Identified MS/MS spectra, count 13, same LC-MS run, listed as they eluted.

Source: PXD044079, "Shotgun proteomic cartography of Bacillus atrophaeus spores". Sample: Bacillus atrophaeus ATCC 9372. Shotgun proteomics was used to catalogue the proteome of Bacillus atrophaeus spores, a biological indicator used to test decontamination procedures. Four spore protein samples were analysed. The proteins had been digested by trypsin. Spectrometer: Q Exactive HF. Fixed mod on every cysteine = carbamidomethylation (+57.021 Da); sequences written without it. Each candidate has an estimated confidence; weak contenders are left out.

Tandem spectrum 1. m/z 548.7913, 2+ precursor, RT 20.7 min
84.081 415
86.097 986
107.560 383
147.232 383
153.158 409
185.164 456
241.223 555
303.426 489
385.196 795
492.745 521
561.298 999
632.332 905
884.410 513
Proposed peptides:
- IVDHAGVTER	fairly high, 90%
Mods: none
From protein: Ribosomal RNA small subunit methyltransferase A (ksgA, A0ABM5M3K5)
Taxon: Bacillus atrophaeus
Neutral mass: 1095.568 Da
Peak identities:
  561.298 y5
  86.097 L/I immonium
  632.332 y6
  385.196 y7++
  884.410 y8
  185.164 a2

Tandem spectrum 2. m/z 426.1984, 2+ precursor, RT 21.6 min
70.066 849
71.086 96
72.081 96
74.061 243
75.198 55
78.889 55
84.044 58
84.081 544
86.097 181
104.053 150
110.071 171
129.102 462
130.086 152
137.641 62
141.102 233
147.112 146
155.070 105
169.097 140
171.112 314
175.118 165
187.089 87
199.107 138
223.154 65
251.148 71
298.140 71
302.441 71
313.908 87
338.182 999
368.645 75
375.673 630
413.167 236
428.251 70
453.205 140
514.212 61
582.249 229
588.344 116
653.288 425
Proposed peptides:
- TPAEDYR	high, 99%
Mods: none
From protein: DNA gyrase subunit A (gyrA, A0ABM5M3A3)
Taxon: Bacillus atrophaeus
Neutral mass: 850.382 Da
Peak identities:
  338.182 y2
  70.066 P immonium
  375.673 y6++
  653.288 y5
  171.112 a2
  74.061 a1
  413.167 internal PAED
  141.102 internal PA-CO
  582.249 y4
  175.118 y1
  453.205 y3
  169.097 internal PA
  199.107 b2
  298.140 internal PAE
  514.212 b5
  84.044 E-H2O immonium

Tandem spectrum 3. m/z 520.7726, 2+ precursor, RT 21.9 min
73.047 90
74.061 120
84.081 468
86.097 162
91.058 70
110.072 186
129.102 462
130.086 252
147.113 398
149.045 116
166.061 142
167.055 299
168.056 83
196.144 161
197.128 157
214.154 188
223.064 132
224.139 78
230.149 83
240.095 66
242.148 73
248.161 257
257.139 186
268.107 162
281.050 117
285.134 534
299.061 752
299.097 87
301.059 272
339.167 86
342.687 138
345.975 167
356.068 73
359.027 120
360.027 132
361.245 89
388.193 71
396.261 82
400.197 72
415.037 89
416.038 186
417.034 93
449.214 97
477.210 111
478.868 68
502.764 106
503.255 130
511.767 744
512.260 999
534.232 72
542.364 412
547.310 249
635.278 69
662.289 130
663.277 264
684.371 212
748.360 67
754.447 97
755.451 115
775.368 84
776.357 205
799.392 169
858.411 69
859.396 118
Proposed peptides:
- QLDHGELTK	high, 99%
Mods: none
From protein: Phosphoglycolate phosphatase (BATR1942_02215, A0ABN3Z614)
Taxon: Bacillus atrophaeus
Neutral mass: 1039.531 Da
Peak identities:
  512.260 p-NH3++
  511.767 p-H2O++
  84.081 K-NH3 immonium
  129.102 y1-H2O
  147.113 y1
  663.277 b6-NH3
  248.161 y2
  130.086 y1-NH3
  547.310 y5
  684.371 y6
  776.357 b7-NH3
  214.154 a2
  110.072 H immonium
  799.392 y7
  86.097 L/I immonium
  342.687 y6++
  662.289 b6-H2O
  74.061 T immonium
  477.210 b4-NH3
  361.245 y3
  339.167 b3-H2O
  775.368 b7-H2O
  230.149 y2-H2O
  224.139 b2-H2O
  242.148 b2
  400.197 y7++
  534.232 b5-NH3
  388.193 b7-H2O++

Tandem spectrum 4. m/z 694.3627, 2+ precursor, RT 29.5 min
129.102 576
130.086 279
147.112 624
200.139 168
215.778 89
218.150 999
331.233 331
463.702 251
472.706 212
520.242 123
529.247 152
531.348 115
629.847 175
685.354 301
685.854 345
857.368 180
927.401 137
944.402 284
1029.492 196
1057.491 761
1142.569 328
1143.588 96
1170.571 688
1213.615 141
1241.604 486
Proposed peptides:
- EAQRENESLLAK	high, 99%
Mods: none
From protein: Alanine--tRNA ligase (alaS, A0ABN3ZBS1)
Taxon: Bacillus atrophaeus
Neutral mass: 1386.711 Da
Peak identities:
  218.150 y2
  1057.491 b9
  1170.571 b10
  147.112 y1
  129.102 y1-H2O
  1241.604 b11
  685.854 p-NH3++
  331.233 y3
  1142.569 a10
  685.354 p-H2O++
  944.402 b8
  130.086 y1-NH3
  463.702 b8-H2O++
  472.706 b8++
  1029.492 a9
  857.368 b7
  200.139 y2-H2O
  529.247 b9++
  1213.615 a11
  520.242 b9-H2O++
  531.348 y5

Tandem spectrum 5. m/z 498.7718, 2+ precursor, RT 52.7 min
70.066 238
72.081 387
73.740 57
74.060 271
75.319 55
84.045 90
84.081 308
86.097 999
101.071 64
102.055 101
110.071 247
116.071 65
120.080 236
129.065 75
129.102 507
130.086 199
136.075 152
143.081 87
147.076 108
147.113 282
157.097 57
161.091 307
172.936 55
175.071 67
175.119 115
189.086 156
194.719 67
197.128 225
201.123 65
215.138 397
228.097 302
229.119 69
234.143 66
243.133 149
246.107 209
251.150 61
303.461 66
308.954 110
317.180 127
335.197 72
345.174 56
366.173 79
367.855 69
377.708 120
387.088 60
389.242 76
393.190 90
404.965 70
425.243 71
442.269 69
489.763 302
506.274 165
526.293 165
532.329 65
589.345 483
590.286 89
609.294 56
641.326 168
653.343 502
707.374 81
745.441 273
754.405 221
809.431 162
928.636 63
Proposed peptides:
- ELLDHLEK	high, 99%
Mods: none
From protein: Gamma-glutamyl phosphate reductase (proA, A0ABM5LVA7)
Taxon: Bacillus atrophaeus
Neutral mass: 995.529 Da
Peak identities:
  86.097 L/I immonium
  129.102 y1-H2O
  215.138 a2
  84.081 K-NH3 immonium
  489.763 p-H2O++
  147.113 y1
  110.071 H immonium
  754.405 y6
  130.086 y1-NH3
  641.326 y5
  526.293 y4
  243.133 b2
  377.708 y6++
  102.055 a1
  84.045 E-H2O immonium
  590.286 b5-H2O
  389.242 y3
  425.243 y7-H2O++

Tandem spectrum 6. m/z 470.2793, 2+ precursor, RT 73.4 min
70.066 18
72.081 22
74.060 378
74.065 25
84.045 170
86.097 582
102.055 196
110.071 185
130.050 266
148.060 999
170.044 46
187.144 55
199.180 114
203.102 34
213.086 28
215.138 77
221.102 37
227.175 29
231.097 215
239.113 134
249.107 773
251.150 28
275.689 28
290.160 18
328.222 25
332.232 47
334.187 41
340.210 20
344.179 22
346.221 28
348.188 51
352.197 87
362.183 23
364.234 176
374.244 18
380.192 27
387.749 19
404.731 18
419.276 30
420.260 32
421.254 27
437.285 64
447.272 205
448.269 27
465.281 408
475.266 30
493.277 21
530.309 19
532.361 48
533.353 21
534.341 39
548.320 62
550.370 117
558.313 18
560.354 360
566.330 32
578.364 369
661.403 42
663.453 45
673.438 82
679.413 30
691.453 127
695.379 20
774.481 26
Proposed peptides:
- LIHTLITE	high, 99%
Mods: none
From protein: Pyrimidine-nucleoside phosphorylase (BATR1942_17740, A0ABM5M2R0)
Taxon: Bacillus atrophaeus
Neutral mass: 938.544 Da
Peak identities:
  148.060 y1
  249.107 y2
  86.097 L/I immonium
  465.281 b4
  74.060 T immonium
  578.364 b5
  560.354 b5-H2O
  130.050 y1-H2O
  231.097 y2-H2O
  447.272 b4-H2O
  102.055 E immonium
  110.071 H immonium
  364.234 b3
  84.045 E-H2O immonium
  239.113 internal HT
  691.453 b6
  550.370 a5
  199.180 a2
  352.197 internal IHT
  673.438 b6-H2O
  215.138 internal TL
  437.285 a4
  187.144 internal TL-CO
  348.188 y6-H2O++
  663.453 a6
  334.187 internal IHT-H2O
  221.102 internal HT-H2O
  227.175 b2
  346.221 b3-H2O
  251.150 internal IH
  774.481 b7-H2O
  328.222 internal TLI
  344.179 y3-H2O
  387.749 b7-H2O++
  558.313 y5-H2O
  404.731 y7-H2O++

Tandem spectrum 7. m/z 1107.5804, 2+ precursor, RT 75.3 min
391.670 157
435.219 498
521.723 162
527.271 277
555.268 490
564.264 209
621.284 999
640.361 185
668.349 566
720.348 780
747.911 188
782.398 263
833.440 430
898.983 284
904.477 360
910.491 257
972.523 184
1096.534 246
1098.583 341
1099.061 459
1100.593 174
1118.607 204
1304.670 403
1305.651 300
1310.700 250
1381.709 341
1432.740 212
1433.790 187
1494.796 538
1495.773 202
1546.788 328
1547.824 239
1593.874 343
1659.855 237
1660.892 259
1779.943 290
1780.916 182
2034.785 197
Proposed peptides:
- GVNFHLNKGETLAIVGESGSGK	high, 99%
Mods: none
From protein: Oligopeptide ABC transporter ATP-binding protein (BATR1942_03365, A0ABM5LUV5)
Taxon: Bacillus atrophaeus
Neutral mass: 2213.146 Da
Peak identities:
  621.284 y7
  720.348 y8
  668.349 b6
  1494.796 b14
  435.219 y5
  555.268 b5
  1099.061 p-NH3++
  833.440 y9
  1304.670 y14
  904.477 y10
  1593.874 b15
  1098.583 p-H2O++
  1381.709 b13
  1546.788 y16
  1779.943 b17
  898.983 y18++
  527.271 a5
  782.398 b7
  910.491 b8
  1310.700 b12
  1096.534 b10
  1432.740 y15
  564.264 y6
  1118.607 y12
  747.911 b14++
  640.361 a6
  972.523 y19++
  1100.593 y12-H2O

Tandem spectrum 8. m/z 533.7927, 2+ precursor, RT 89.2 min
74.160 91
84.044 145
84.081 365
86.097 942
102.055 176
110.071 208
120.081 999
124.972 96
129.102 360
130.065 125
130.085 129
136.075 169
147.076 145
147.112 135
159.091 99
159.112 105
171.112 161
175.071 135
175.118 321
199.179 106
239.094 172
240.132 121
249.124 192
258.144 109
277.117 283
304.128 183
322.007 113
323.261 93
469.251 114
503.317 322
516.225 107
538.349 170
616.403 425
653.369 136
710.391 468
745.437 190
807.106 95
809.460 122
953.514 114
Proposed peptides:
- SSFEIGSLVK	high, 99%
Mods: none
From protein: Kinase-associated protein B (BATR1942_13575, A0ABM5M0F5)
Taxon: Bacillus atrophaeus
Neutral mass: 1065.571 Da
Peak identities:
  120.081 F immonium
  86.097 L/I immonium
  616.403 y6
  84.081 K-NH3 immonium
  129.102 y1-H2O
  503.317 y5
  277.117 internal FE
  249.124 internal FE-CO
  745.437 y7
  304.128 b3-H2O
  102.055 E immonium
  171.112 internal IG
  84.044 E-H2O immonium
  147.076 a2
  175.071 b2
  147.112 y1
  130.085 y1-NH3
  240.132 internal IGS-H2O
  258.144 internal IGS

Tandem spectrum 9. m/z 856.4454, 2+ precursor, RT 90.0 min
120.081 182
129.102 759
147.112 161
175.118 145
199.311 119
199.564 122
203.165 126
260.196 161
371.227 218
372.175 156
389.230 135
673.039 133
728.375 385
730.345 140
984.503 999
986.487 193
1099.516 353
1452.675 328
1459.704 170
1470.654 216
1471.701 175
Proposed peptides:
- KLEEIDPSYTFEIK	fairly high, 90%
Mods: none
From protein: Porphobilinogen deaminase (hemC, A0ABM5LZL0)
Taxon: Bacillus atrophaeus
Neutral mass: 1710.876 Da
Peak identities:
  984.503 y8
  129.102 y1-H2O
  728.375 b6
  1099.516 y9
  1452.675 b12
  371.227 b3
  120.081 F immonium
  147.112 y1
  260.196 y2
  372.175 internal LEE

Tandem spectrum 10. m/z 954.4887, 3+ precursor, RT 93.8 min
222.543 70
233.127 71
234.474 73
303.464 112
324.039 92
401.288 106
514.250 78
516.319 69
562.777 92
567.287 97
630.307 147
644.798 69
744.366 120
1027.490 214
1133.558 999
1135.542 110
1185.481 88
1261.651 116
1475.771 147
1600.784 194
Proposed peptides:
- LGVRGDWENPYVTLKPEYEAQQIR	fairly high, 90%
Mods: none
From protein: Isoleucine--tRNA ligase (ileS, A0ABM5LW45)
Taxon: Bacillus atrophaeus
Neutral mass: 2860.444 Da
Peak identities:
  1133.558 y9
  1027.490 b9
  1475.771 y12
  744.366 b13++
  1261.651 y10
  567.287 y9++
  562.777 b10++
  514.250 b9++

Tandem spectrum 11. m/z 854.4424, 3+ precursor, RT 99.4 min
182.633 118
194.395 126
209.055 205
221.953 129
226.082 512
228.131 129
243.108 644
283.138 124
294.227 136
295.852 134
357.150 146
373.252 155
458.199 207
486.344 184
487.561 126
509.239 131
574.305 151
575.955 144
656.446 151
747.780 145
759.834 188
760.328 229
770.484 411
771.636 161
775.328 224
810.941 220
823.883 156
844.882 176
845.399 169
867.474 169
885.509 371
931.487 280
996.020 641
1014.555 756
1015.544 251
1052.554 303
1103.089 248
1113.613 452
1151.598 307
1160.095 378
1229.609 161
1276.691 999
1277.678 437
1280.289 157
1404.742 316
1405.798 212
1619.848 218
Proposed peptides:
- NQNTIEEINTKYVEDNGIIVVR	high, 99%
Mods: none
From protein: lipoate--protein ligase (BATR1942_02735, A0ABM5LUJ0)
Taxon: Bacillus atrophaeus
Neutral mass: 2560.305 Da
Peak identities:
  1276.691 y11
  1014.555 y9
  243.108 b2
  996.020 y17++
  226.082 b2-NH3
  1113.613 y10
  770.484 y7
  1160.095 y20++
  885.509 y8
  1151.598 y20-NH3++
  1052.554 y18++
  931.487 y16++
  1103.089 y19++
  1619.848 y14
  458.199 b4
  486.344 y4
  373.252 y3
  656.446 y6
  357.150 b3
  228.131 internal IN

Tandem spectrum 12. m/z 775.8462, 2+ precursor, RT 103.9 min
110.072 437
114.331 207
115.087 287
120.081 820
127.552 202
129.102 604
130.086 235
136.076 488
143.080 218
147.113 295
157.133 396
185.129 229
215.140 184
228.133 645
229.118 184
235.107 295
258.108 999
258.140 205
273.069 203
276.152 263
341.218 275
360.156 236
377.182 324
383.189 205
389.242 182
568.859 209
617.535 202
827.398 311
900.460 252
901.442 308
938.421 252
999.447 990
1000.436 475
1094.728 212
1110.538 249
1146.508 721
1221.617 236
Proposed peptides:
- AADFFGDGSMYIEK	high, 99%
Mods: none
From protein: biotin carboxylase (BATR1942_07175, A0ABM5LXE7)
Taxon: Bacillus atrophaeus
Neutral mass: 1549.678 Da
Peak identities:
  258.108 b3
  999.447 y9
  120.081 F immonium
  1146.508 y10
  129.102 y1-H2O
  136.076 Y immonium
  827.398 y7
  147.113 y1
  115.087 a2
  276.152 y2
  130.086 y1-NH3
  143.080 b2
  258.140 y2-H2O
  389.242 y3

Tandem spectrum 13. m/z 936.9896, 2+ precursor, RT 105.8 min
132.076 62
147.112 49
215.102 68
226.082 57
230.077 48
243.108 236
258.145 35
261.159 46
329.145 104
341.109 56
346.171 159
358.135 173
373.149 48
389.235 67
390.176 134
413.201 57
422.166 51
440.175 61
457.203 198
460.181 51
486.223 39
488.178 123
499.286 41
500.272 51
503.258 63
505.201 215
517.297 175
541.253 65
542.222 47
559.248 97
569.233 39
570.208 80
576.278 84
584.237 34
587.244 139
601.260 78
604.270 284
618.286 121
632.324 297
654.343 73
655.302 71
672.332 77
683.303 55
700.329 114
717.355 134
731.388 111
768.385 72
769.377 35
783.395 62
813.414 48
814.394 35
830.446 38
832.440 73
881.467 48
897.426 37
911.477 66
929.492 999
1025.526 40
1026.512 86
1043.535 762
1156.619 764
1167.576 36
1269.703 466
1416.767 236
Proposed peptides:
- VDNQFIINPTVDQLEK	high, 99%
Mods: none
From protein: Polyribonucleotide nucleotidyltransferase (pnp, A0ABM5LWP3)
Taxon: Bacillus atrophaeus
Neutral mass: 1871.965 Da
Peak identities:
  929.492 y8
  1156.619 y10
  1043.535 y9
  1269.703 y11
  632.324 y5
  604.270 b5
  243.108 internal NQ
  1416.767 y12
  505.201 internal DNQF
  457.203 b4
  517.297 y4
  358.135 internal DNQ
  587.244 b5-NH3
  717.355 b6
  390.176 internal NQF
  700.329 b6-NH3
  731.388 y6
  329.145 b3
  1026.512 y9-NH3
  576.278 a5
  832.440 y7
  654.343 internal PTVDQL
  215.102 b2
  389.235 y3
  911.477 y8-H2O
  503.258 internal NQFI
  440.175 b4-NH3
  413.201 internal PTVD
  500.272 y4-NH3
  147.112 y1
  813.414 b7-NH3
  230.077 internal DN
  261.159 internal FI
  499.286 y4-H2O
  1025.526 y9-H2O
  830.446 b7
  258.145 y2-H2O